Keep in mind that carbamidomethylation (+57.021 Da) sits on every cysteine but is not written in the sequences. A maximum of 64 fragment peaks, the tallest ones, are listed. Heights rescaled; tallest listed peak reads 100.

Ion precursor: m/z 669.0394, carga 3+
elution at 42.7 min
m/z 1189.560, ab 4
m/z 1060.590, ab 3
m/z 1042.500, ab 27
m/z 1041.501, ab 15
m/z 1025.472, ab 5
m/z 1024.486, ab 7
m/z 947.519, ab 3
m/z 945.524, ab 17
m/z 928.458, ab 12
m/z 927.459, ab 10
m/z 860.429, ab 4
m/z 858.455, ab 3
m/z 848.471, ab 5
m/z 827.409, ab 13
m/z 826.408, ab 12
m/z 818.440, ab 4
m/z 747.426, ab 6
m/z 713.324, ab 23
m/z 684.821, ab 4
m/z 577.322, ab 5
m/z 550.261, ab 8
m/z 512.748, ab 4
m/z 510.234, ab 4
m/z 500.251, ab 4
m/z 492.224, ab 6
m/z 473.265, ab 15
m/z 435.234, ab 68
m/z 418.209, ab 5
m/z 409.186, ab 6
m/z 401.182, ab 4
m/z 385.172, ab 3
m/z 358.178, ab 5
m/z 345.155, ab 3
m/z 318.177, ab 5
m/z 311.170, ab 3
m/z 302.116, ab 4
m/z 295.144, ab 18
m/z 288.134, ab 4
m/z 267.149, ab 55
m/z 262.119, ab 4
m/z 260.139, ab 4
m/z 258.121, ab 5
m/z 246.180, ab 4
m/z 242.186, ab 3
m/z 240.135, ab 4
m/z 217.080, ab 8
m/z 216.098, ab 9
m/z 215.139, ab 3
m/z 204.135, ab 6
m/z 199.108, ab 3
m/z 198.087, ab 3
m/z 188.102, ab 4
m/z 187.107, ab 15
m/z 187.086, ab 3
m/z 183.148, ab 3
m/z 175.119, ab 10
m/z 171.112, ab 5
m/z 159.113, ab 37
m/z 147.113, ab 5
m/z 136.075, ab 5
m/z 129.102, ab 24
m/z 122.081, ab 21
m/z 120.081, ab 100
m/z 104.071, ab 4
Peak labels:
- y1, 147.11
- y2, 246.18
- y5, 577.32
- y7, 747.43
- y8, 848.47
- y9, 945.52
- y9++, 473.27
- b2, 242.19
- b10, 1060.59
- y1-H2O, 129.10
- PGM(ox) internal, 302.12
- PGM(ox)VV internal, 500.25
- F immonium, 120.08
Top candidate: IKPGM(ox)VVTFAPTGLTTEVK
Assignment confidence: 80%

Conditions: The biological material was derived from Arabidopsis thaliana. The digest was prepared with trypsin. Measured on LTQ (HCD).